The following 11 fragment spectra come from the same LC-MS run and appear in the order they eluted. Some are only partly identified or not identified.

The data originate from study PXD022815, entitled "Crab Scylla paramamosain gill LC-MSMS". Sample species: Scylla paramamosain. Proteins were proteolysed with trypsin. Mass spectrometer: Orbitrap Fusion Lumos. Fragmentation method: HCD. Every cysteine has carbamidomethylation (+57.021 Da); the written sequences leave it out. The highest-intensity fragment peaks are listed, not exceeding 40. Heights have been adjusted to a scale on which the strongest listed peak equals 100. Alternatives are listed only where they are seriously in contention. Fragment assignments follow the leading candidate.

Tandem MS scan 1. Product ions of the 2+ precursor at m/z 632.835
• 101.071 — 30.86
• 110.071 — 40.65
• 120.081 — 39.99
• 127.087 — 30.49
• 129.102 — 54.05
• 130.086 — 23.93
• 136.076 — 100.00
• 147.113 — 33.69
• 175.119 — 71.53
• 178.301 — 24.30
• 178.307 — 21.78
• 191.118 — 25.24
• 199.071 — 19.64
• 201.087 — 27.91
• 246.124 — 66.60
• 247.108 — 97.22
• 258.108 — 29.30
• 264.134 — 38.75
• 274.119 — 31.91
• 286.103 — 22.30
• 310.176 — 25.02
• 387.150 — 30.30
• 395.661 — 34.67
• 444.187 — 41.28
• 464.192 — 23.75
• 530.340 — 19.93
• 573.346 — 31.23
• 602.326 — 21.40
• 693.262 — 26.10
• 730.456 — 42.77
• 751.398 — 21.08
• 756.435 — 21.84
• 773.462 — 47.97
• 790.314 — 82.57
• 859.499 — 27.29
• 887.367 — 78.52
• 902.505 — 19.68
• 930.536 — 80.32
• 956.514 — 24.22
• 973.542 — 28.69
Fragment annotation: 175.12 -> y1, 573.35 -> y4, 773.46 -> y6, 902.51 -> y7, 973.54 -> y8, 756.44 -> y6-NH3, 956.51 -> y8-NH3, 274.12 -> b2-H2O, 101.07 -> a1, 264.13 -> a2, 136.08 -> immonium Y
Match: QYAESIQK(+43.01)VR - 0.80
Precursor neutral mass: 1263.655 Da

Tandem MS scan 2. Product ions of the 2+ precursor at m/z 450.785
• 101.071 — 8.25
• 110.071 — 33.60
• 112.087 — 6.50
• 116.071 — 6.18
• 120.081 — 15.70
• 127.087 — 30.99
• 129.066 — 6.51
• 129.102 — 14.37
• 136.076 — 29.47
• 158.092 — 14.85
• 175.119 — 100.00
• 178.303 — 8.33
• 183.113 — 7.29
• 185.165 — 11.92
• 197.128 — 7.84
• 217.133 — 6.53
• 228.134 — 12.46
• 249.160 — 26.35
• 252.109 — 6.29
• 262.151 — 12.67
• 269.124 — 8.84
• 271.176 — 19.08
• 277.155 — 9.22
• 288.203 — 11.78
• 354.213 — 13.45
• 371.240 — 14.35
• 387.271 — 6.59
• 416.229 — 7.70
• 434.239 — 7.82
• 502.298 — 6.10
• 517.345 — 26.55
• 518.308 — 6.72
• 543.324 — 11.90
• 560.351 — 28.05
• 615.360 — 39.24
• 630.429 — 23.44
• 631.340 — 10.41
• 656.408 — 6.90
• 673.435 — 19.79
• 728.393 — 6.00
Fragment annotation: 175.12 -> y1, 288.20 -> y2, 560.35 -> y4, 673.44 -> y5, 129.07 -> b2, 228.13 -> b3, 158.09 -> y1-NH3, 271.18 -> y2-NH3, 543.32 -> y4-NH3, 656.41 -> y5-NH3, 101.07 -> a2, 112.09 -> immonium R-NH3
Match: GAVITK(+43.01)IR - 0.85
PTMs: carbamylation on K6
Protein's organism: Scylla paramamosain
Precursor neutral mass: 899.555 Da
Stretches of unproven order: G1-A2, T5-K6

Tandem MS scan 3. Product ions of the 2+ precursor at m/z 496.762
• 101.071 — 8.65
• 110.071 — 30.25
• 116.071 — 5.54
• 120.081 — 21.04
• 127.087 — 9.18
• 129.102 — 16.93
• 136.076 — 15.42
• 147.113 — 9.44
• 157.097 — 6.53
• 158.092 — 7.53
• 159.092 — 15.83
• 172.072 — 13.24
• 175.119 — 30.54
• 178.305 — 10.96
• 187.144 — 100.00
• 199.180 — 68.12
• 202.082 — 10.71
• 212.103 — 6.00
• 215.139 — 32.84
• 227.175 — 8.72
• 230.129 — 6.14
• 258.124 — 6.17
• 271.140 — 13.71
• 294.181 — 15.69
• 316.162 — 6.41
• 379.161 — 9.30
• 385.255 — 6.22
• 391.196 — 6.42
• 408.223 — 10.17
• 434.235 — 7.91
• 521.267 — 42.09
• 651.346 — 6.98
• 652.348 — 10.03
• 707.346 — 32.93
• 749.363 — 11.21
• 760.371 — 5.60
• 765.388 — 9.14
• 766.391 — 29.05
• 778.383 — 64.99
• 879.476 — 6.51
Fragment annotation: 175.12 -> y1, 434.24 -> y4, 521.27 -> y5, 707.35 -> y6, 778.38 -> y7, 215.14 -> b2, 158.09 -> y1-NH3, 316.16 -> y3-NH3, 760.37 -> y7-H2O, 187.14 -> a2, 230.13 -> int. AW-CO, 258.12 -> int. AW, 159.09 -> immonium W
Match: TLAWSTSAR - 0.99
PTMs: none
Protein's organism: Scylla paramamosain
Precursor neutral mass: 991.509 Da
Stretches of unproven order: T1-L2, T6-A8

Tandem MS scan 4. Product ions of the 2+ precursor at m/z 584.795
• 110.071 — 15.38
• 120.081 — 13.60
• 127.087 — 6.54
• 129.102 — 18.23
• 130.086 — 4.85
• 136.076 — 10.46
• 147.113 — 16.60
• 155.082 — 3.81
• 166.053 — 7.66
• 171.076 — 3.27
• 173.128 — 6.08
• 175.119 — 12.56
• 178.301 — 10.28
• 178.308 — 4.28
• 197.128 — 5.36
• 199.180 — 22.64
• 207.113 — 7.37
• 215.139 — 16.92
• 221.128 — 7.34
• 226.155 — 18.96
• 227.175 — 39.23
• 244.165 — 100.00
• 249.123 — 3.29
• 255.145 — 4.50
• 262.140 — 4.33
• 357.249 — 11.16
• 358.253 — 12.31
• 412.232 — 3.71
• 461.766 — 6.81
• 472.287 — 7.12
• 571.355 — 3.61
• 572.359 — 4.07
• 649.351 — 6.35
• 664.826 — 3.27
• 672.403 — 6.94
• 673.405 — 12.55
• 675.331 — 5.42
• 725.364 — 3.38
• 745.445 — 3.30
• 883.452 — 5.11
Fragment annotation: none made
Match: unassigned
Precursor neutral mass: 1167.575 Da

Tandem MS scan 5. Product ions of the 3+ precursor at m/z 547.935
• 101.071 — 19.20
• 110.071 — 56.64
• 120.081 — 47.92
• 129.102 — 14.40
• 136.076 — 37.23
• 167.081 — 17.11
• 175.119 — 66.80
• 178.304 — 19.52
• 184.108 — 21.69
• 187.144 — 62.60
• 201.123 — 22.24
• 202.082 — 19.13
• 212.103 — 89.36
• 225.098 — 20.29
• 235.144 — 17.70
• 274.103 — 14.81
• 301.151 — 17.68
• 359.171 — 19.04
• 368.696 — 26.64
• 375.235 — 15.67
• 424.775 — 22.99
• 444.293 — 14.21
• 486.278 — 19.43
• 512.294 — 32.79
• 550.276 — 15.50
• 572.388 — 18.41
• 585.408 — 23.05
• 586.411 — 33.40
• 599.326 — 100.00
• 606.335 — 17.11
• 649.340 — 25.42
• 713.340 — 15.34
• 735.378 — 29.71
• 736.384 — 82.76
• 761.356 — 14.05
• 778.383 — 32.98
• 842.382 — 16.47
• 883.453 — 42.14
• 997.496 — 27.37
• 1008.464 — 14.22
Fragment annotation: 175.12 -> y1, 550.28 -> y4, 713.34 -> y5, 842.38 -> y6, 274.10 -> b3, 486.28 -> y4-CH4SO, 649.34 -> y5-CH4SO, 778.38 -> y6-CH4SO, 136.08 -> immonium Y
Match: ASDISNVIEYGK(+43.01)M(+15.99)R - 0.40
Precursor neutral mass: 1640.783 Da

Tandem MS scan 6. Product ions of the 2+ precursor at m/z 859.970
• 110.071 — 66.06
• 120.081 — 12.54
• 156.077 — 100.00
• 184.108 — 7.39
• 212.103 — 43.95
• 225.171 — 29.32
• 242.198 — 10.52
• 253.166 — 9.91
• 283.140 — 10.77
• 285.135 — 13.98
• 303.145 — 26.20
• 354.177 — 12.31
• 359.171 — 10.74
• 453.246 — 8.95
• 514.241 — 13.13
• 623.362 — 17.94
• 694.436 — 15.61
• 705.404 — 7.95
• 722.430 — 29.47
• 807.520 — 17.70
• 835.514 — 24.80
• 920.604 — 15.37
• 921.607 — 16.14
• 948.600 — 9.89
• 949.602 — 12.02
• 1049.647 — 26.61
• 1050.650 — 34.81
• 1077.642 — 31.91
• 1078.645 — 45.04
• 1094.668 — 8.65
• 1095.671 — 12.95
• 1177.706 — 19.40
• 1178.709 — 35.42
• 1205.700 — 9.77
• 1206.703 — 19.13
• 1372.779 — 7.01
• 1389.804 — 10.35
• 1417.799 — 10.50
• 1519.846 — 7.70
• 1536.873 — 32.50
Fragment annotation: 156.08 -> y1, 303.15 -> y2, 514.24 -> y4, 623.36 -> b6, 722.43 -> b7, 835.51 -> b8, 948.60 -> b9, 1077.64 -> b10, 1205.70 -> b11, 285.14 -> y2-H2O, 253.17 -> b2-NH3, 705.40 -> b7-NH3, 242.20 -> a2, 694.44 -> a7, 807.52 -> a8, 920.60 -> a9, 1049.65 -> a10, 1177.71 -> a11, 184.11 -> int. PN-CO, 212.10 -> int. PN, 283.14 -> int. PNA, 354.18 -> int. PNAA, 359.17 -> int. PNF, 453.25 -> int. PNAAV, 110.07 -> immonium H, 120.08 -> immonium F, 921.61 -> a9 iso1, 1050.65 -> a10 iso1
Match: RIPNAAVLLEQPNFH - 0.99
PTMs: none
Precursor neutral mass: 1717.925 Da
Stretches of unproven order: R1-A6, P12-N13

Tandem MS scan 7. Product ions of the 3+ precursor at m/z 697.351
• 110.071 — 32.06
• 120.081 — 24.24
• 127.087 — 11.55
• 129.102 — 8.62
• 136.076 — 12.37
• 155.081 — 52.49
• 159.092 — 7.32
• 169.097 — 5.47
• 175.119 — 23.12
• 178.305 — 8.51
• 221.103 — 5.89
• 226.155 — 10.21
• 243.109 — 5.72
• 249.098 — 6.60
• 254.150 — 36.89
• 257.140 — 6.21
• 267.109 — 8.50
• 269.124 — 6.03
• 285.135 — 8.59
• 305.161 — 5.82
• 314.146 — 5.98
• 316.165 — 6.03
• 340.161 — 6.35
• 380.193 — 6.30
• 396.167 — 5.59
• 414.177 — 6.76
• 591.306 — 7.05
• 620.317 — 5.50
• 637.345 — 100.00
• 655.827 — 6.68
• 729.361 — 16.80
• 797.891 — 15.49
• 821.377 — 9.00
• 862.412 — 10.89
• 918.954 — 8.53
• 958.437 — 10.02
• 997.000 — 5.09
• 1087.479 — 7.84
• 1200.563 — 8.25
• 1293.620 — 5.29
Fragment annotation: 175.12 -> y1, 637.35 -> y5, 591.31 -> y10²⁺, 655.83 -> y11²⁺, 729.36 -> y12²⁺, 797.89 -> y13²⁺, 862.41 -> y14²⁺, 918.95 -> y15²⁺, 997.00 -> y17²⁺, 155.08 -> b2, 254.15 -> b3, 305.16 -> y2-NH3, 620.32 -> y5-NH3, 1293.62 -> y11-NH3, 127.09 -> a2, 226.16 -> a3, 169.10 -> int. PA, 249.10 -> int. EH-H2O, 257.14 -> int. HF-CO, 267.11 -> int. EH, 285.14 -> int. HF, 316.17 -> int. PAF, 380.19 -> int. LEH, 396.17 -> int. EHF-H2O, 414.18 -> int. EHF, 110.07 -> immonium H, 120.08 -> immonium F
Match: PGVLEHFETATRDPAFFR - 0.99
PTMs: none
Precursor neutral mass: 2089.031 Da
Stretches of unproven order: T9-D13, P14-F17

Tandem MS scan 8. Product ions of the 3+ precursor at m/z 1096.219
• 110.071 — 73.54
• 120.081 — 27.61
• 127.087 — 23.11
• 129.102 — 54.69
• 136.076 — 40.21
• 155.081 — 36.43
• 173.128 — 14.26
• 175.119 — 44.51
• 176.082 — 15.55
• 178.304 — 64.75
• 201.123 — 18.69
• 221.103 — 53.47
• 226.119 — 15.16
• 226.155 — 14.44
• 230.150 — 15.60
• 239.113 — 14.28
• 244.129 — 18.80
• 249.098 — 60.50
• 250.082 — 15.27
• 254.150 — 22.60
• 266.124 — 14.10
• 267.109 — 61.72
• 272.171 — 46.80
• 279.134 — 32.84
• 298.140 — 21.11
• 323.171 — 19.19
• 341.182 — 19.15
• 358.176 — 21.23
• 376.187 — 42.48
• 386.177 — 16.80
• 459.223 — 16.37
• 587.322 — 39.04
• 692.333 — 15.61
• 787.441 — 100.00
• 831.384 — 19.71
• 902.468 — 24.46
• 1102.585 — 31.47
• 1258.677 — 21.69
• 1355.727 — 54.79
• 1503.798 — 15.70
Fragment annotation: 175.12 -> y1, 587.32 -> y5, 787.44 -> y7, 902.47 -> y8, 1102.59 -> y10, 1258.68 -> y12, 1355.73 -> y13, 267.11 -> b2, 386.18 -> y3-NH3, 249.10 -> b2-H2O, 692.33 -> b6-H2O, 239.11 -> a2, 127.09 -> int. PG-CO, 155.08 -> int. PG, 173.13 -> int. SL-CO, 201.12 -> int. SL, 230.15 -> int. TK, 244.13 -> int. KD, 254.15 -> int. PGV, 341.18 -> int. PGVS, 358.18 -> int. PPY, 459.22 -> int. PPYT, 110.07 -> immonium H, 120.08 -> immonium F, 136.08 -> immonium Y
Match: EHKDSLPPYTKEDLEFPGVSIDSIALNNR selected as M+2 - 0.90
PTMs: none
Protein's organism: Scylla paramamosain
Precursor neutral mass: 3285.635 Da (M+2 peak)
Stretches of unproven order: E1-H2, K3-F16, G18-V19, S20-I21, S23-I24, A25-N28

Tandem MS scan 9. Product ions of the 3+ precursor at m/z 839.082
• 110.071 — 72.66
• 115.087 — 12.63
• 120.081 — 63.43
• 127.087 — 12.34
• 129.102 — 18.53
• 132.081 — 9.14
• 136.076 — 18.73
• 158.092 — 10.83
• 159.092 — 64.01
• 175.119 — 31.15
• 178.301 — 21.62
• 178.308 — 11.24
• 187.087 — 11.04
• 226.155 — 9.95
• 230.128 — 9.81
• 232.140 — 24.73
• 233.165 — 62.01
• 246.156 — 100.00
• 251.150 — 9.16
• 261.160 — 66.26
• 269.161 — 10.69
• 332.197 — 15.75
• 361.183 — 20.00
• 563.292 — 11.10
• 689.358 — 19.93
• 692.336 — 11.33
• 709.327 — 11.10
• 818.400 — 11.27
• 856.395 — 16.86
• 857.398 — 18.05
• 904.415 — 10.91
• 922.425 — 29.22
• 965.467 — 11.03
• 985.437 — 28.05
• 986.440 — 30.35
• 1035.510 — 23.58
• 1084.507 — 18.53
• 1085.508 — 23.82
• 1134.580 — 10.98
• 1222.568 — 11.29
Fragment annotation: 175.12 -> y1, 246.16 -> y2, 361.18 -> y3, 689.36 -> y6, 818.40 -> y7, 965.47 -> y8, 563.29 -> b5, 692.34 -> b6, 922.43 -> b8, 1035.51 -> b9, 1134.58 -> b10, 158.09 -> y1-NH3, 904.42 -> b8-H2O, 251.15 -> int. HL, 110.07 -> immonium H, 120.08 -> immonium F
Match: TPNHLETELVLDSTFESLQN(+0.98)AR - 0.99
PTMs: deamidation on N20
Precursor neutral mass: 2514.224 Da
Stretches of unproven order: T1-L5, T7-E8, L11-T14, S17-Q19

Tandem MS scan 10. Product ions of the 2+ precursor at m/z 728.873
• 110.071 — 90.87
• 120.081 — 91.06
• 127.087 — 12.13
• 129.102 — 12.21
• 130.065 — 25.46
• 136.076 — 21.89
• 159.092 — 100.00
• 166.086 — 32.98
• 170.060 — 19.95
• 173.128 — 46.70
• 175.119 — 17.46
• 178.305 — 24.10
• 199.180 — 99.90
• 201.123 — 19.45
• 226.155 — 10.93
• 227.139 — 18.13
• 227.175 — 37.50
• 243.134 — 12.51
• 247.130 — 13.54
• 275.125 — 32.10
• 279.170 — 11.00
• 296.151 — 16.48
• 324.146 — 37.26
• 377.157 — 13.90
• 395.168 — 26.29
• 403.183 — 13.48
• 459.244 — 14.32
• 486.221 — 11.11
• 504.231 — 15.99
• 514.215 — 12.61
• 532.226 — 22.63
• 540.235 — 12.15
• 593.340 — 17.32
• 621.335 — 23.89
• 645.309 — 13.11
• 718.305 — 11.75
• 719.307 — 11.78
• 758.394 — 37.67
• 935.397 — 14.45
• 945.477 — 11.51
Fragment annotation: 166.09 -> y1, 279.17 -> y2, 227.18 -> b2, 621.34 -> b5, 758.39 -> b6, 199.18 -> a2, 593.34 -> a5, 173.13 -> int. SL-CO, 201.12 -> int. SL, 243.13 -> int. LE, 247.13 -> int. HH-CO, 275.13 -> int. HH, 296.15 -> int. HW-CO, 324.15 -> int. HW, 377.16 -> int. EQH-H2O, 395.17 -> int. EQH, 403.18 -> int. QHH, 532.23 -> int. EQHH, 110.07 -> immonium H, 120.08 -> immonium F, 159.09 -> immonium W
Match: LLEQHHWFSLF - 0.98
PTMs: none
Precursor neutral mass: 1455.731 Da
Stretches of unproven order: E3-H5, W7-S9

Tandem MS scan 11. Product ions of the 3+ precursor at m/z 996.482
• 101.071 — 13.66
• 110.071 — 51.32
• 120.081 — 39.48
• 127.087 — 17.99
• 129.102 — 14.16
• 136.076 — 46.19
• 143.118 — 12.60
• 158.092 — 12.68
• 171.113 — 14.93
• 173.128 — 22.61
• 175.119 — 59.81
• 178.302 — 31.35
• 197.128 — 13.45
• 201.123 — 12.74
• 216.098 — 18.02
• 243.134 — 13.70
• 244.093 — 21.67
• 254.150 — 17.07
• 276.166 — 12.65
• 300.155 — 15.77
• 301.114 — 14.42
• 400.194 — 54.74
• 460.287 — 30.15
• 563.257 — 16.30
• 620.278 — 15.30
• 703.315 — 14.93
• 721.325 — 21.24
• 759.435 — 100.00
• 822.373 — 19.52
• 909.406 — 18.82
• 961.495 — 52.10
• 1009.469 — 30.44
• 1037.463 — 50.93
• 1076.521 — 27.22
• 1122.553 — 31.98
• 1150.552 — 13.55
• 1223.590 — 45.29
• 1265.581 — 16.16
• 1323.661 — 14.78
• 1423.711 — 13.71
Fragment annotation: 175.12 -> y1, 276.17 -> y2, 460.29 -> y4, 759.44 -> y7, 961.50 -> y9, 1076.52 -> y10, 1223.59 -> y11, 1423.71 -> y13, 400.19 -> b3, 563.26 -> b4, 620.28 -> b5, 721.33 -> b6, 822.37 -> b7, 909.41 -> b8, 1037.46 -> b9, 1150.55 -> b10, 1265.58 -> b11, 158.09 -> y1-NH3, 703.32 -> b6-H2O, 1009.47 -> a9, 1122.55 -> a10, 143.12 -> int. GL-CO, 171.11 -> int. GL, 173.13 -> int. TV-CO, 201.12 -> int. TV, 216.10 -> int. SQ, 243.13 -> int. LE, 244.09 -> int. QD, 300.16 -> int. EGL, 101.07 -> immonium Q, 120.08 -> immonium F, 136.08 -> immonium Y
Match: RQDYGTTSQIN(+0.98)EGLTVFDSDGLELATR - 0.80 or RQDYGTTSQINEGLTVFDSDGLELATR selected as M+1 - 0.20
Either deamidation, or the instrument picked a heavier isotope.
Protein's organism: Scylla paramamosain
Precursor neutral mass: 2986.424 Da